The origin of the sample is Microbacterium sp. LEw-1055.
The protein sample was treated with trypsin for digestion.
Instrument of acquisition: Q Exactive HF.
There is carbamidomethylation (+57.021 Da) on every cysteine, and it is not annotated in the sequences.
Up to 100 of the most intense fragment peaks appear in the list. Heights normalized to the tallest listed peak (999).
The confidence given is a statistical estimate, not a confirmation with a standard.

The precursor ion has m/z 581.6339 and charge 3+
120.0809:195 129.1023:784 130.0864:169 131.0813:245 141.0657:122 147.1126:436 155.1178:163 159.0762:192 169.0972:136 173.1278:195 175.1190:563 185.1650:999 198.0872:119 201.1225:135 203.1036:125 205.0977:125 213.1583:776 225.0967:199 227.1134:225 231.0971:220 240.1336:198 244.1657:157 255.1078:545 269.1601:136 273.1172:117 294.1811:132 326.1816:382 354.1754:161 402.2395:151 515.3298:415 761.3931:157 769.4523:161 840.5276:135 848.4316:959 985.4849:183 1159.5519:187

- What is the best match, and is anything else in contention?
  GGGTVIVSSHSMDLVQR [high, 99%]

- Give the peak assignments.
  y1 (175.1190), y3 (402.2395), y4 (515.3298), y6 (761.3931), y7 (848.4316), y8 (985.4849), y10 (1159.5519), b4 (273.1172), b4-H2O (255.1078), b5-H2O (354.1754)

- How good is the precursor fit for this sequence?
  Against the calculated m/z of 581.6333, the error is +1.0 ppm.

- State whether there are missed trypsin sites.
  No.